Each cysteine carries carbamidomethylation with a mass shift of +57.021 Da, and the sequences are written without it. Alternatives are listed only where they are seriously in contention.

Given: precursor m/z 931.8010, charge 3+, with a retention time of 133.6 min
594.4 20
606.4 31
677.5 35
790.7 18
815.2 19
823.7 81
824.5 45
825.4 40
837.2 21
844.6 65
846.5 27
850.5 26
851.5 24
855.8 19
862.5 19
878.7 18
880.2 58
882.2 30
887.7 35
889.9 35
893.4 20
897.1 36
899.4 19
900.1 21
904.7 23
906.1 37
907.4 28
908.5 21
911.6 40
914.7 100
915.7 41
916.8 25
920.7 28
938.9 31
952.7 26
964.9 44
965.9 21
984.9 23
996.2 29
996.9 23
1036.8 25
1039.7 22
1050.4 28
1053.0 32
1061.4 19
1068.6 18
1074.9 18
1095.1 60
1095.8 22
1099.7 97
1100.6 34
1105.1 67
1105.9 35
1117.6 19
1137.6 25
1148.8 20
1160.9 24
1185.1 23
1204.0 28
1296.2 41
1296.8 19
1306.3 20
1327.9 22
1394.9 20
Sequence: no peptide assigned

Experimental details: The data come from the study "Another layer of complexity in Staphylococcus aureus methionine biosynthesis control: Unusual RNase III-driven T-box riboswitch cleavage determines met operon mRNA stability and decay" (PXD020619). Source organism: Staphylococcus aureus subsp. aureus str. Newman. Recorded for this sample: strain: Newman; material: cells; medium: chemically defined medium without methionine; treatment: methionine addition after methionine deprivation; dose: 10 mM methionine; time: 60 min after methionine addition; method: Orbitrap Elite, label-free. Proteolysis: trypsin. MS/MS fragmentation: CID. The fragment scans are low resolution (about ±0.5 m/z).